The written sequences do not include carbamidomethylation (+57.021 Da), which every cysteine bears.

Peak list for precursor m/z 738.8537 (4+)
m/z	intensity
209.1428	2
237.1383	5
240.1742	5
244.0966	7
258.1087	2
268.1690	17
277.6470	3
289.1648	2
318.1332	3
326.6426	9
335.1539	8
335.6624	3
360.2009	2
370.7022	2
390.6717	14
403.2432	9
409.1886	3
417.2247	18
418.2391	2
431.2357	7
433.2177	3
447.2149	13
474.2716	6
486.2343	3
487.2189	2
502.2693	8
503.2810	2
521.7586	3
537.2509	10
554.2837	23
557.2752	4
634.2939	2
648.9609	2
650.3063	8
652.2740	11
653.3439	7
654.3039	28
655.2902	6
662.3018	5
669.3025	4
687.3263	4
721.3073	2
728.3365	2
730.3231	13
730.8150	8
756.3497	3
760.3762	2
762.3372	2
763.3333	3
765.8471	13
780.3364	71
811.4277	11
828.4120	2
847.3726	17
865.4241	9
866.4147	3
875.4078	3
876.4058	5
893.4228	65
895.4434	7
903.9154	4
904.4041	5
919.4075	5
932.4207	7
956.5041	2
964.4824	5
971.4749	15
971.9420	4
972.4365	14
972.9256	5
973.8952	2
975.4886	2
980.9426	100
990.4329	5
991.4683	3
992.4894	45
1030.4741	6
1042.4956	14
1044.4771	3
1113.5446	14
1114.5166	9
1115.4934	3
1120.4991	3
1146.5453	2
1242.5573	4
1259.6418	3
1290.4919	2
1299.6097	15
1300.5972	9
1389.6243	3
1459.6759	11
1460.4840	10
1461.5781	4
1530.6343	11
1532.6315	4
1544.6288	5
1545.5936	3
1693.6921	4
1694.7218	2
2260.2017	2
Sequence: HVN(deam)GQDQIVPGLYACGEAACASVHGANR
Confidence: probable
Calculated mass: 2951.3403 Da; Precursor mass error: +15.4 ppm; Share of listed intensity explained: 77%; Protein: Succinate dehydrogenase [ubiquinone] flavoprotein subunit, mitochondrial (SDHA, P31040); Location: 424-451; Protein's organism: Homo sapiens; Precursor neutral mass: 2951.386 Da; Order taken from the database: H1-V2, N3-G4
Peak annotations:
ion	m/z
a2+	209.1428
b2+	237.1383
internal-QD	244.0966
internal-PGL	268.1690
y5++	277.6470
y2+	289.1648
b6-NH3++	318.1332
b6++	326.6426
y3+	360.2009
y7++	370.7022
b7++	390.6717
b4+	409.1886
y4+	417.2247
internal-PGLY	431.2357
b8++	447.2149
y9++	486.2343
y14+++	487.2189
internal-PGLYA	502.2693
y10++	521.7586
b5+	537.2509
y5+	554.2837
y11++	557.2752
y13++	650.3063
b6+	652.2740
y6+	653.3439
y19+++	654.3039
internal-PGLYAC	662.3018
y20+++	687.3263
y14-H2O++	721.3073
y14++	730.3231
b7-H2O+	762.3372
y15++	765.8471
b7+	780.3364
y8+	811.4277
y16++	847.3726
a8+	865.4241
b8-H2O+	875.4078
b8-NH3+	876.4058
b8+	893.4228
y17++	903.9154
y18++	932.4207
y9+	971.4749
y19-H2O++	971.9420
y19-NH3++	972.4365
y19++	980.9426
b19++	991.4683
b9+	992.4894
y20++	1030.4741
y10+	1042.4956
y11+	1113.5446
b11+	1146.5453
y12+	1242.5573
b12+	1259.6418
y13+	1299.6097
b27++	1389.6243

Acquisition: In terms of species, the sample is from Homo sapiens. Proteins were cut into peptides with trypsin. The fragmentation method was HCD, and the measurements were made on Q Exactive.